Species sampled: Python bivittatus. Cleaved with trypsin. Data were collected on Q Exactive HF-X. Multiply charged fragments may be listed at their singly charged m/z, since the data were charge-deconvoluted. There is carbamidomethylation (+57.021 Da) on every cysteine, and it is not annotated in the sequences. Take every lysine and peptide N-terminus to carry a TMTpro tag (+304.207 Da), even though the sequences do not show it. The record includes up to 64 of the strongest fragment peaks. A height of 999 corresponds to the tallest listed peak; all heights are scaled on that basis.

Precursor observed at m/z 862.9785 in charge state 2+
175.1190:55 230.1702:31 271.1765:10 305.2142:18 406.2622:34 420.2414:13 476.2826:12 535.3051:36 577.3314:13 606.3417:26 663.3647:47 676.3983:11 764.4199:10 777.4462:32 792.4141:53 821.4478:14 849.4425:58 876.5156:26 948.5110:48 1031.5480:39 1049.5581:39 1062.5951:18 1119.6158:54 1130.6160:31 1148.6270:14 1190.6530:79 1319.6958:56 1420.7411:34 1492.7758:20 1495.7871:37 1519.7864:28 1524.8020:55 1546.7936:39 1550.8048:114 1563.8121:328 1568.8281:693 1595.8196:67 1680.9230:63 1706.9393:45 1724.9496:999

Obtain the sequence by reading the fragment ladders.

At charge 2+, a precursor m/z of 862.9785 gives a neutral mass of 1723.942 Da.

y series | from C-terminus | start H2O + H+ (19.018):
y1 175.1190: +156.1012 = R
y ion 476.2826: +301.1636 = a stretch that the mass alone does not identify
y ion 577.3314: +101.0488 = T
y ion 676.3983: +99.0669 = V
y ion 777.4462: +101.0479 = T
y ion 876.5156: +99.0694 = V
y ion 1062.5951: +186.0795 = W
y ion 1119.6158: +57.0207 = G
y ion 1190.6530: +71.0372 = A
y ion 1319.6958: +129.0428 = E
End of the y ladder to MH+: 405.25 = T with the terminal +304.21

b ladder, starting at 1.007 for a proton, read from the N-terminus:
b1 406.2622: +405.2549 = T with the terminal +304.21
b2 535.3051: +129.0429 = E
b3 606.3417: +71.0366 = A
b4 663.3647: +57.0230 = G
b5 849.4425: +186.0778 = W
b6 948.5110: +99.0685 = V
b7 1049.5581: +101.0471 = T
b8 1148.6270: +99.0689 = V

Together the steps give TEAGWVTVT<gap 301.1636>R, with each open stretch written as its mass.

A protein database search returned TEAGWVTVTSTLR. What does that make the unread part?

Gap 301.1636 -> STL (301.164)
Its calculated mass is 1723.943 Da, and the precursor gives 1723.942.

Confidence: very high, 99%
Identified fragments: 175.1190 [y1], 476.2826 [y4], 577.3314 [y5], 676.3983 [y6], 777.4462 [y7], 876.5156 [y8], 1062.5951 [y9], 1119.6158 [y10], 1190.6530 [y11], 1319.6958 [y12], 406.2622 [b1], 535.3051 [b2], 606.3417 [b3], 663.3647 [b4], 849.4425 [b5], 948.5110 [b6], 1049.5581 [b7], 1148.6270 [b8], 271.1765 [y2-NH3], 1031.5480 [b7-H2O], 1130.6160 [b8-H2O], 821.4478 [a5], 1724.9496 [p], 305.2142 [tag ion]